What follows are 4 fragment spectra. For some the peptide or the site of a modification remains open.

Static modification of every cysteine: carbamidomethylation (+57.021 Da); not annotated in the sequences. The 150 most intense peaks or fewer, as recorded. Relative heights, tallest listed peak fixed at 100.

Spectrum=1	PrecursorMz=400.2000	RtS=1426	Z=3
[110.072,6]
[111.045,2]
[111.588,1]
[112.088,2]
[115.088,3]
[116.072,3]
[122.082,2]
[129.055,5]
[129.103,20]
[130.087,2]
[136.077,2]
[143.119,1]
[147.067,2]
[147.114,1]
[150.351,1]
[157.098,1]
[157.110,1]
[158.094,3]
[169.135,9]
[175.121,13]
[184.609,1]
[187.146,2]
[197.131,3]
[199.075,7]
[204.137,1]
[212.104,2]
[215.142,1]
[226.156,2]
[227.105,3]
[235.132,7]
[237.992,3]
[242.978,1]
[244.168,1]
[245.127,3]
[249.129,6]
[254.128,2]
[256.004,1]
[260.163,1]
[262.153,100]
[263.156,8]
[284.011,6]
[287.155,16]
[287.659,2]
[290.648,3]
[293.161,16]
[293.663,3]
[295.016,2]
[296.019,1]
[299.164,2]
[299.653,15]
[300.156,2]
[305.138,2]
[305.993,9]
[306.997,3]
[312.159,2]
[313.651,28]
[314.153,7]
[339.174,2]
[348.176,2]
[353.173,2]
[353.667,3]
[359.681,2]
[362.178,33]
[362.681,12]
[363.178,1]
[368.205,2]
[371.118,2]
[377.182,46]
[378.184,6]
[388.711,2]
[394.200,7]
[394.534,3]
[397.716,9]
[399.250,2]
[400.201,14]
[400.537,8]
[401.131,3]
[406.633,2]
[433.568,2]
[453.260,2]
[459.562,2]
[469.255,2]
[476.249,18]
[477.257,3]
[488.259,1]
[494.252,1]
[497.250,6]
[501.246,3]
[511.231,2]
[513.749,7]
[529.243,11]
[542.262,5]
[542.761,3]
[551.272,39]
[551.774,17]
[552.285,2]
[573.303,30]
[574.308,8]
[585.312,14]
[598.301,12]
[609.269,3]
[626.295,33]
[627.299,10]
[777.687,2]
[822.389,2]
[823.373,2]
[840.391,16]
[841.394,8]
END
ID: PNREEPVDSR, probability 0.90
Measured neutral mass: 1197.578 Da | Order not shown by the fragments: none
Labelled peaks:
m/z 112.088: R-NH3 immonium
m/z 157.110: y1-H2O
m/z 158.094: y1-NH3
m/z 169.135: int(PV-CO)
m/z 175.121: y1
m/z 184.609: b3(2+)
m/z 197.131: int(PV)
m/z 212.104: b2
m/z 227.105: int(EP)
m/z 245.127: y2-NH3
m/z 249.129: b4(2+)
m/z 262.153: y2
m/z 263.156: y2 13C
m/z 287.155: y5(2+)
m/z 287.659: y5(2+) 13C
m/z 305.138: b5-NH3(2+)
m/z 312.159: int(PVD)
m/z 313.651: b5(2+)
m/z 314.153: b5(2+) 13C
m/z 353.173: b6-H2O(2+)
m/z 353.667: b6-NH3(2+)
m/z 362.178: b6(2+)
m/z 362.681: b6(2+) 13C
m/z 368.205: b3
m/z 377.182: y3
m/z 378.184: y3 13C
m/z 394.200: prec-H2O(3+)
m/z 394.534: prec-H2O(3+) 13C
m/z 400.201: prec(3+)
m/z 400.537: prec(3+) 13C
m/z 469.255: a4
m/z 476.249: y4
m/z 494.252: y8(2+)
m/z 497.250: b4
m/z 529.243: int(NREE)
m/z 542.262: y9-H2O(2+)
m/z 542.761: y9-H2O(2+) 13C
m/z 551.272: y9(2+)
m/z 551.774: y9(2+) 13C
m/z 573.303: y5
m/z 574.308: y5 13C
m/z 598.301: a5
m/z 609.269: b5-NH3
m/z 626.295: b5
m/z 627.299: b5 13C

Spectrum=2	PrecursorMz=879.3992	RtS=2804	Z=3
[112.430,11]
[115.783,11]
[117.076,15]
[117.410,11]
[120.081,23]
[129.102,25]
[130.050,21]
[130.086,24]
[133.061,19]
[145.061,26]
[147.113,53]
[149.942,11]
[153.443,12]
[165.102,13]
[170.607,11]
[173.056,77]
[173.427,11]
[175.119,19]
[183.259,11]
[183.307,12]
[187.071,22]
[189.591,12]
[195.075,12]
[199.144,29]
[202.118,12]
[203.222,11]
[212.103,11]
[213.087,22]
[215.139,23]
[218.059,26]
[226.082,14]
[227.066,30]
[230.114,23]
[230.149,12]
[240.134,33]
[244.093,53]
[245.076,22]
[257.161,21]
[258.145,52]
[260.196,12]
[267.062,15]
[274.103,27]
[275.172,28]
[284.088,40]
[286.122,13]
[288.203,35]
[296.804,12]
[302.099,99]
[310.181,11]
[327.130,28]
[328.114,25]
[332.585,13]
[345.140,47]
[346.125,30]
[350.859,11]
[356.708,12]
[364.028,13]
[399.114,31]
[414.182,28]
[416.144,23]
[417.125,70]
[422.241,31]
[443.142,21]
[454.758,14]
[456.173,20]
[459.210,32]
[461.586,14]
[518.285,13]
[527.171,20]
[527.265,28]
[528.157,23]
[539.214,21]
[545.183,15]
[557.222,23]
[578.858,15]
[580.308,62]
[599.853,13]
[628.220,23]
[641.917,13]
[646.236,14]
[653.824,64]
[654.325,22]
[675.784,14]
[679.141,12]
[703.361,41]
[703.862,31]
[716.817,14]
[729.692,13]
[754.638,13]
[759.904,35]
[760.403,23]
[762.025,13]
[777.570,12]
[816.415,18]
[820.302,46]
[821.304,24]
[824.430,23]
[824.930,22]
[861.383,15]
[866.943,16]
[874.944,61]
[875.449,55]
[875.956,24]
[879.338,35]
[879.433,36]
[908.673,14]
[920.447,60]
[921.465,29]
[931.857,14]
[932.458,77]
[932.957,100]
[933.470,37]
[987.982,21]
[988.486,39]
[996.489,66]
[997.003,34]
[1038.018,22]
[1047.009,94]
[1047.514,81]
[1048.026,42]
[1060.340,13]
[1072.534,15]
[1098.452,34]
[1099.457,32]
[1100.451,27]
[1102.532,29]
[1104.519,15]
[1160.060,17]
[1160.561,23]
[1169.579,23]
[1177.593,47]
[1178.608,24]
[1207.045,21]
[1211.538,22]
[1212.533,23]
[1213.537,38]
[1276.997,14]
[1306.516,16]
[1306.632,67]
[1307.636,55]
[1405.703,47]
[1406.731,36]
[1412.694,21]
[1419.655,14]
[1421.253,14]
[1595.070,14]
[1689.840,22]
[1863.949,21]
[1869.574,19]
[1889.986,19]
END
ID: DGEDQTQ(deam)DVELVETRPAGDGTFQK, probability 0.50; or DGEDQTQDVELVETRPAGDGTFQK selected as M+1, probability 0.40
Either deamidation, or the instrument picked a heavier isotope.
Measured neutral mass: 2635.176 Da
Labelled peaks for the leading candidate:
m/z 120.081: F immonium
m/z 129.102: y1-H2O
m/z 130.086: y1-NH3
m/z 145.061: a2
m/z 147.113: y1
m/z 173.056: b2
m/z 244.093: int(AGD)
m/z 257.161: y2-H2O
m/z 258.145: y2-NH3
m/z 274.103: a3
m/z 275.172: y2
m/z 284.088: b3-H2O
m/z 302.099: b3
m/z 327.130: int(DQT-H2O)
m/z 328.114: int(TQ(deam)D-H2O)
m/z 345.140: int(DQT)
m/z 346.125: int(TQ(deam)D)
m/z 399.114: b4-H2O
m/z 417.125: b4
m/z 422.241: y3
m/z 527.171: b5-H2O
m/z 528.157: b5-NH3
m/z 545.183: b5
m/z 580.308: y5
m/z 628.220: b6-H2O
m/z 646.236: b6
m/z 653.824: y12(2+)
m/z 654.325: y12(2+) 13C
m/z 703.361: y13(2+)
m/z 703.862: y13(2+) 13C
m/z 759.904: y14(2+)
m/z 760.403: y14(2+) 13C
m/z 824.430: y15(2+)
m/z 824.930: y15(2+) 13C
m/z 920.447: y9
m/z 1177.593: y11
m/z 1306.632: y12
m/z 1307.636: y12 13C
m/z 1405.703: y13

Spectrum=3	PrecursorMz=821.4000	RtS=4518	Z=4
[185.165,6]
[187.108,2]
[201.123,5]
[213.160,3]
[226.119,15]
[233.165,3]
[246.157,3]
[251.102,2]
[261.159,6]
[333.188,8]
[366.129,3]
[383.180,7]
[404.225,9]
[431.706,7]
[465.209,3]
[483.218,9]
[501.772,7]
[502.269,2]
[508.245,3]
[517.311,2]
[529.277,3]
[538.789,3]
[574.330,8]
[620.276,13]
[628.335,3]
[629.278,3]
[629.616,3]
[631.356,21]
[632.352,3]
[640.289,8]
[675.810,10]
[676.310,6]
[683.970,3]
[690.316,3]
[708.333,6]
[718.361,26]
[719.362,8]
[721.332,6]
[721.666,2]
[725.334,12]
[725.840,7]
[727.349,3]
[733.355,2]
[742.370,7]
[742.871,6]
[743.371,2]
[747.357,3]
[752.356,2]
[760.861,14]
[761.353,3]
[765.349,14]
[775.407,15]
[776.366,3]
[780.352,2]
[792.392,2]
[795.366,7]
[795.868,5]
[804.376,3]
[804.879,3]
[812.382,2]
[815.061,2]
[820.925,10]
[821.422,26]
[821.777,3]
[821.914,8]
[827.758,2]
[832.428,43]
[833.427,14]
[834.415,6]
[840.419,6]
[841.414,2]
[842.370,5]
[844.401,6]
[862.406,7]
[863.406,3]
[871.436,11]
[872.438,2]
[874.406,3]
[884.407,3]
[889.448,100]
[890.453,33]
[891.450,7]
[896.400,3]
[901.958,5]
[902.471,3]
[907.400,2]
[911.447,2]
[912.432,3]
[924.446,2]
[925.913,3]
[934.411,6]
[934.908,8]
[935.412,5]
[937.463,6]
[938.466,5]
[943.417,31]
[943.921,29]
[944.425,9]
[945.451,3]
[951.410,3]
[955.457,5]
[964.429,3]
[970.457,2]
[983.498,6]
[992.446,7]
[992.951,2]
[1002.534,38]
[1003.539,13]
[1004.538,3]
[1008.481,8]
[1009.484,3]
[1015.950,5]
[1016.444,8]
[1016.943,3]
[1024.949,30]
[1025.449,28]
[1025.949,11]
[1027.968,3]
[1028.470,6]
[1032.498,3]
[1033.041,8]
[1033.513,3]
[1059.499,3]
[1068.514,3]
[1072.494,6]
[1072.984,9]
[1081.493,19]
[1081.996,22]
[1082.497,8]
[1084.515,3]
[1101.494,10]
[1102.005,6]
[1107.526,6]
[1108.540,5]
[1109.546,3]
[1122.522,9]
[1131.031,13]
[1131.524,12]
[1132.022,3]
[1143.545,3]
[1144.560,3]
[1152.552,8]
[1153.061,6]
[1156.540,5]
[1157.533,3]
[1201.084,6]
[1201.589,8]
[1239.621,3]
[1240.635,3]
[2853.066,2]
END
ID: (carb)-QEPQPQGPPPAAGAVASYDYLVIGGGSGGLASAR selected as M+1, probability 0.45; or (carb)-Q(deam)EPQPQGPPPAAGAVASYDYLVIGGGSGGLASAR, probability 0.30; or (carb)-QEPQPQ(deam)GPPPAAGAVASYDYLVIGGGSGGLASAR, probability 0.10; or (carb)-QEPQ(deam)PQGPPPAAGAVASYDYLVIGGGSGGLASAR, probability 0.05
Measured neutral mass: 3281.571 Da (M+1 peak)
Labelled peaks for the leading candidate:
m/z 246.157: y2
m/z 333.188: y3
m/z 366.129: int(SYD)
m/z 404.225: y4
m/z 501.772: y12(2+)
m/z 502.269: y12(2+) 13C
m/z 517.311: y5
m/z 574.330: y6
m/z 631.356: y7
m/z 775.407: y9
m/z 832.428: y10
m/z 833.427: y10 13C
m/z 871.436: y11-H2O
m/z 872.438: y11-H2O 13C
m/z 889.448: y11
m/z 890.453: y11 13C
m/z 891.450: y11 13C2
m/z 983.498: y21-H2O(2+)
m/z 1002.534: y12
m/z 1003.539: y12 13C
m/z 1004.538: y12 13C2
m/z 1152.552: b11-H2O

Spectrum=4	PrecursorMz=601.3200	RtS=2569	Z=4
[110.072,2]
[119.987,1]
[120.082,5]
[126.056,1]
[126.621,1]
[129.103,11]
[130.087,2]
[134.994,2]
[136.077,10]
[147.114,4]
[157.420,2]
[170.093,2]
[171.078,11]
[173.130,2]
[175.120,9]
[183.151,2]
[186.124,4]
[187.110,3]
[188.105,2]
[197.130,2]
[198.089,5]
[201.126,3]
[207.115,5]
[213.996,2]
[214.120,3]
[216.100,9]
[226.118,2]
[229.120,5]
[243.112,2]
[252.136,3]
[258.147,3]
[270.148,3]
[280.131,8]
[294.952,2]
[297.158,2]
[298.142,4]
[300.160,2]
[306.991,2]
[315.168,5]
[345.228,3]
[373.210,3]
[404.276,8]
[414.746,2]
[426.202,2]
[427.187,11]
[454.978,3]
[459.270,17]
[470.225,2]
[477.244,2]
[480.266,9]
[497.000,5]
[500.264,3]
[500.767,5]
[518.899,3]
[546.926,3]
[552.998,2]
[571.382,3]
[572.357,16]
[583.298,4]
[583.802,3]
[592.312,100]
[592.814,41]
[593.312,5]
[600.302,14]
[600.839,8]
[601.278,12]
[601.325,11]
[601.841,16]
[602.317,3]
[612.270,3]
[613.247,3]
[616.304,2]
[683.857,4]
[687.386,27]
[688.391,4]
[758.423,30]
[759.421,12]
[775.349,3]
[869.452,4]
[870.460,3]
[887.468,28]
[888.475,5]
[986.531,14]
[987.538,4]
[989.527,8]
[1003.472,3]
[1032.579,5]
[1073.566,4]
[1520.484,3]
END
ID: LKYEN(deam)ELALRQGVEADINGLR, probability 0.45; or LKYENELALRQ(deam)GVEADINGLR, probability 0.25; or LKYENELALRQGVEADINGLR selected as M+1, probability 0.15
Measured neutral mass: 2401.251 Da
Labelled peaks for the leading candidate:
m/z 136.077: Y immonium
m/z 175.120: y1
m/z 300.160: int(VEA)
m/z 345.228: y3
m/z 459.270: y4
m/z 500.264: y18(4+)
m/z 572.357: y5
m/z 601.325: prec(4+)
m/z 687.386: y6
m/z 688.391: y6 13C
m/z 758.423: y7
m/z 759.421: y7 13C
m/z 869.452: y8-H2O
m/z 870.460: y8-H2O 13C
m/z 887.468: y8
m/z 888.475: y8 13C
m/z 986.531: y9
m/z 987.538: y9 13C

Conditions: organism=Homo sapiens. Enzyme: trypsin. Fragmentation: HCD.